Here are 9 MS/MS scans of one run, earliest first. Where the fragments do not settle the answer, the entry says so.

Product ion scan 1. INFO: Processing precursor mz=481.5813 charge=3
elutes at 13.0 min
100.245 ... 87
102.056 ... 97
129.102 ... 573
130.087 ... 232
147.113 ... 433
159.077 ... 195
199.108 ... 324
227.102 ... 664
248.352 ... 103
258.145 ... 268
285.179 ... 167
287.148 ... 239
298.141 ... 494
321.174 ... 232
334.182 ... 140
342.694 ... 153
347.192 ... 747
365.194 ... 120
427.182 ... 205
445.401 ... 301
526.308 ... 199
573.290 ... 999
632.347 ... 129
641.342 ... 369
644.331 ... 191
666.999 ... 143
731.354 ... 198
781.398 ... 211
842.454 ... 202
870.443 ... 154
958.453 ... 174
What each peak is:
y1	147.113
y3	347.192
y5	573.290
y5++	287.148
y6	644.331
y7	731.354
b5	526.308
b6	641.342
b6++	321.174
b9	870.443
y1-H2O	129.102
y1-NH3	130.087
y2-H2O	258.145
b8-H2O	781.398
a9	842.454
internal AS	159.077
internal PE-CO	199.108
internal PE	227.102
internal APE	298.141
internal PEAE	427.182
imm(E)	102.056
Candidate: RKPSGDASAPEAEK (99%)
Error: +4.1 ppm
Backbone bonds with an ion: 7 of 13
Protein match: Transcription termination factor Rho (rho, A0AA87NL78)

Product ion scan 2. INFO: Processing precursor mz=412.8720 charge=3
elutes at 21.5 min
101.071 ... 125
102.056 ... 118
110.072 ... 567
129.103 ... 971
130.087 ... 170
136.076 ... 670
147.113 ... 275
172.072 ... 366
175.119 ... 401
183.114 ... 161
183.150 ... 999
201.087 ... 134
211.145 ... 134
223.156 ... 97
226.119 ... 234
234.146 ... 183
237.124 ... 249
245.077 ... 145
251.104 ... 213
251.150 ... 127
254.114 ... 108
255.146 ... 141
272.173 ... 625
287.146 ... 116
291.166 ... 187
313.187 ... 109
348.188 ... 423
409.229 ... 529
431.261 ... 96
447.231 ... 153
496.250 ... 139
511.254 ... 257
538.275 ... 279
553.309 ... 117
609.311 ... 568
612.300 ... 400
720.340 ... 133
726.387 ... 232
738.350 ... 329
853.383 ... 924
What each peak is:
y1	175.119
y2	272.173
y3	409.229
y4	538.275
y5	609.311
y6	738.350
y7	853.383
y2-NH3	255.146
y6-H2O	720.340
imm(E)	102.056
imm(H)	110.072
Candidate: INGVDEAEHPR (99%)
Error: +3.8 ppm
Backbone bonds with an ion: 7 of 10
Protein match: Phosphoribosyltransferase domain-containing protein (HMPREF9195_00348, A0AA87TFJ7)

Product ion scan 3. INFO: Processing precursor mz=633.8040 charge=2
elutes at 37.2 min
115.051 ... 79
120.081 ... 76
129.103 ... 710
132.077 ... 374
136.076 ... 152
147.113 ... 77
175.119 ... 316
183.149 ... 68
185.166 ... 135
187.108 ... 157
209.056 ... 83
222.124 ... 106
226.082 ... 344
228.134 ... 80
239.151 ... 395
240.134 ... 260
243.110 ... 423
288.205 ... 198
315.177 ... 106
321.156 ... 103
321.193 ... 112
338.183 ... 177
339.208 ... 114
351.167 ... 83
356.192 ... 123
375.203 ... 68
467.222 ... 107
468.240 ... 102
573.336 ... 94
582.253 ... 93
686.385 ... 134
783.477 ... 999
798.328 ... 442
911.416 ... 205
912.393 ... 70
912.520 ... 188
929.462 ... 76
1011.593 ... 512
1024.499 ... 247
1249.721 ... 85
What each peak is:
y1	175.119
y2	338.183
y3	467.222
y4	582.253
y6	798.328
y7	911.416
y8	1024.499
b2	243.110
b3	356.192
y2-NH3	321.156
b2-NH3	226.082
b8-NH3	912.393
imm(Y)	136.076
Candidate: NQLLSEDEYR (99%)
Error: +3.7 ppm
Backbone bonds with an ion: 7 of 9
Protein match: DNA-directed RNA polymerase subunit beta' (rpoC, A0AA87NRH8)

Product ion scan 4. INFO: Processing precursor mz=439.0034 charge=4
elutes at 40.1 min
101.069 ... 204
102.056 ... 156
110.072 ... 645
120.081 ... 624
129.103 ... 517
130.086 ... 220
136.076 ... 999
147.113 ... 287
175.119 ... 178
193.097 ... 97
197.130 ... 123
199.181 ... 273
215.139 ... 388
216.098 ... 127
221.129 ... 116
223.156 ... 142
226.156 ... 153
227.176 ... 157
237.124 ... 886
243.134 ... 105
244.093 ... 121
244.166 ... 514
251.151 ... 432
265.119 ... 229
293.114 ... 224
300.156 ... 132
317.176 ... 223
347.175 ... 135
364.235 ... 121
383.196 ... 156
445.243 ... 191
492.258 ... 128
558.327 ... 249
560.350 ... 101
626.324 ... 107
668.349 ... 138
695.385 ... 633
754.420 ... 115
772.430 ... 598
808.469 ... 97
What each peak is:
y1	147.113
y4	560.350
y6	772.430
b2	227.176
y1-H2O	129.103
y1-NH3	130.086
y6-H2O	754.420
a2	199.181
imm(E)	102.056
Candidate: IIVDAINELPDREKK (90%)
Error: +3.6 ppm
Backbone bonds with an ion: 4 of 14
Protein match: FliA/WhiG family RNA polymerase sigma factor (HMPREF9195_00323, A0AA87NTE3)
Probable co-eluting peptide: TYEILHLSNPK [z=3] - y2 244.166, b2 265.119, y4 445.243, y5 558.327, y6 695.385, y7 808.469

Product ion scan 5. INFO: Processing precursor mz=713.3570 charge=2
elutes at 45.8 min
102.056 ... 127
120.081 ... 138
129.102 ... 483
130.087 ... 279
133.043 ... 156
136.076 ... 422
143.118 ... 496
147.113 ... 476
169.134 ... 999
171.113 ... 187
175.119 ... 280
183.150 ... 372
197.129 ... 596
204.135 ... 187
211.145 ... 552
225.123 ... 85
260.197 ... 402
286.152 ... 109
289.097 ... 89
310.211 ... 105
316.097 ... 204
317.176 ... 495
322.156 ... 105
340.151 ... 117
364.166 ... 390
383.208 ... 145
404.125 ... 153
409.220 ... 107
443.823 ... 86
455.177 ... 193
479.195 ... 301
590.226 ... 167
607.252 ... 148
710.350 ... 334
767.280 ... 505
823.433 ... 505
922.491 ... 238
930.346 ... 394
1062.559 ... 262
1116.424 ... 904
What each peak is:
y1	175.119
y3	409.220
y6	710.350
y7	823.433
y8	922.491
b2	171.113
y10-CH4SO	1062.559
a2	143.118
imm(E)	102.056
imm(Y)	136.076
Candidate: GIEGM(ox)VLTAEYAR (99%)
Error: +1.7 ppm
Backbone bonds with an ion: 6 of 12
Protein match: CTP synthase (pyrG, A0AA87NRH1)
Probable co-eluting peptide: IPVWYC(cam)QDC(cam)GK [z=2] - y1 147.113, y2 204.135, b2 211.145, b3 310.211, y3 364.166, y4 479.195, y5 607.252, y6 767.280, y7 930.346, y8 1116.424

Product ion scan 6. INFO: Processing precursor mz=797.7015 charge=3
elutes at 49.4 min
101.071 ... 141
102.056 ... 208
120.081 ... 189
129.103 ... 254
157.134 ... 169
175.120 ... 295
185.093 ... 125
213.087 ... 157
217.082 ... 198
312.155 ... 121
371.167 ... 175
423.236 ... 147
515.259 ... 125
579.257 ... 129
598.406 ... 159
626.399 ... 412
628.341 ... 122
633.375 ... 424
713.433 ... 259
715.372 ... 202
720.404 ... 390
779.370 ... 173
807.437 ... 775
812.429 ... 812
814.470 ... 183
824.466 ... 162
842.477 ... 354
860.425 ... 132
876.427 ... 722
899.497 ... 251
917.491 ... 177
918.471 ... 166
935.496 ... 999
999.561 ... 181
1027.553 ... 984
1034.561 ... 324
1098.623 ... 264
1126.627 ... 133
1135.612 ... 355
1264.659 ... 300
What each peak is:
y1	175.120
y4	579.257
y6	779.370
y7	876.427
y4-CH4SO	515.259
y5-CH4SO	628.341
y6-CH4SO	715.372
y7-CH4SO	812.429
a2	157.134
imm(Q)	101.071
imm(E)	102.056
Candidate: LADSPSC(cam)IVVDENDPSLQM(ox)ER (60%)

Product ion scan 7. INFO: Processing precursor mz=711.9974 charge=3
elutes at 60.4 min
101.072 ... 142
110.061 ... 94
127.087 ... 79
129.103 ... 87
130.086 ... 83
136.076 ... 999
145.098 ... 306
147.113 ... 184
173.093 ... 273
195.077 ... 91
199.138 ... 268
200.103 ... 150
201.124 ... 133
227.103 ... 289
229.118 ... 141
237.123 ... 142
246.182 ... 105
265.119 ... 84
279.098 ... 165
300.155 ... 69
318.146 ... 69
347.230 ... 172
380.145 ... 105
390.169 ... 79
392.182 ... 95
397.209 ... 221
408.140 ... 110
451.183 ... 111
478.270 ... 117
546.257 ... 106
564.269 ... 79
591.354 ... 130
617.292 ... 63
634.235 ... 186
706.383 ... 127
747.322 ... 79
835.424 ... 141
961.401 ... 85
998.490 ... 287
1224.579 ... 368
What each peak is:
y1	147.113
y2	246.182
y3	347.230
y4	478.270
y5	591.354
y6	706.383
y7	835.424
y8	998.490
y10	1224.579
b2	173.093
b4	451.183
b5	564.269
y1-H2O	129.103
y1-NH3	130.086
b3-H2O	318.146
b5-H2O	546.257
b6-H2O	617.292
a2	145.098
internal AQ	200.103
internal TV	201.124
internal PE	227.103
internal DL	229.118
internal TY-CO	237.123
internal TY	265.119
internal YD	279.098
internal DLA	300.155
internal TYD	380.145
internal PEY	390.169
internal YDL	392.182
internal YED	408.140
internal PEYED	634.235
internal PEYEDL	747.322
imm(Q)	101.072
imm(Y)	136.076
Candidate: ATYDLAQM(ox)PEYEDLMTVK (99%)
Error: +2.7 ppm
Backbone bonds with an ion: 12 of 17
Protein match: 4-hydroxybutyryl-CoA dehydratase/vinylacetyl-CoA-Delta-isomerase (HMPREF9195_01869, A0AA87NQI7)

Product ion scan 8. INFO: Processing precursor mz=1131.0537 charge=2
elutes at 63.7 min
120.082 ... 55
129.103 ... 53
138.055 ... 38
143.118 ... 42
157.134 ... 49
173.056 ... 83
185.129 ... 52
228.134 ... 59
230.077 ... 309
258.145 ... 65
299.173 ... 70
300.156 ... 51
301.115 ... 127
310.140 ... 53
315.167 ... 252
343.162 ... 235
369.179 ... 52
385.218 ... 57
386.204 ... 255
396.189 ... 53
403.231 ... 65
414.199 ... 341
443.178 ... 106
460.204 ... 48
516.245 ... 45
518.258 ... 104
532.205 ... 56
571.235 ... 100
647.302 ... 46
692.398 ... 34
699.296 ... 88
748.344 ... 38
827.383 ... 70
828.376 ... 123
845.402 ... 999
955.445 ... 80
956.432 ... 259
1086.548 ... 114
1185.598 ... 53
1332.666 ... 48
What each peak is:
y3	403.231
y4	518.258
y5	647.302
y6	748.344
y7	845.402
y9	1086.548
b2	173.056
b3	230.077
b4	343.162
b5	414.199
b9	828.376
y1-H2O	129.103
y2-NH3	258.145
y3-H2O	385.218
y3-NH3	386.204
y8-H2O	955.445
y8-NH3	956.432
b5-H2O	396.189
a4	315.167
internal IA-CO	157.134
internal IA	185.129
internal GGI	228.134
internal GGIA	299.173
internal AID	300.156
internal PTED	443.178
internal PTEDQ	571.235
internal PTEDQQ	699.296
imm(F)	120.082
Candidate: DGGIAIDEGTFVLQPTEDQQK (99%)
Error: +3.1 ppm
Backbone bonds with an ion: 11 of 20
Protein match: ABC transporter domain-containing protein (HMPREF9195_02272, A0AA87NKU6)

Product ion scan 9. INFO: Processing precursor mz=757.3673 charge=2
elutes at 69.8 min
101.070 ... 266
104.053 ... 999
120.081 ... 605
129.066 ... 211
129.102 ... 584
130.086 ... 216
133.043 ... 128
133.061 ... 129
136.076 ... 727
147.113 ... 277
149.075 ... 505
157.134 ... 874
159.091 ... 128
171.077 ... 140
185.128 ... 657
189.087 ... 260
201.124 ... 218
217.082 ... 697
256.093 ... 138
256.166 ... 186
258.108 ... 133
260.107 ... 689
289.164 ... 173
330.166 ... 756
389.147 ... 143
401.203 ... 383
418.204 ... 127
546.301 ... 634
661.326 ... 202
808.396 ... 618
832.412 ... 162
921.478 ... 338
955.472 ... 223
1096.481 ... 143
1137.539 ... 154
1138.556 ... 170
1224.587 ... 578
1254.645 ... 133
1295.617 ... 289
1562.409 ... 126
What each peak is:
y1	147.113
y7	808.396
y8	955.472
y11	1254.645
b2	260.107
b3	389.147
y1-H2O	129.102
y1-NH3	130.086
y2-NH3	201.124
imm(Q)	101.070
imm(M)	104.053
imm(F)	120.081
Candidate: MQEGLFSLMQMAK (90%)
Error: +4.1 ppm
Backbone bonds with an ion: 5 of 12
Probable co-eluting peptide: TDIAIALDC(cam)ASSELFDEGGRK [z=3] - b2 217.082, b3 330.166, b4 401.203, y5 546.301, y6 661.326, y8 921.478, y11 1224.587, y12 1295.617

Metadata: Experimental condition: material: cell pellet. The proteins underwent trypsin digestion. Analysis was carried out on Q Exactive.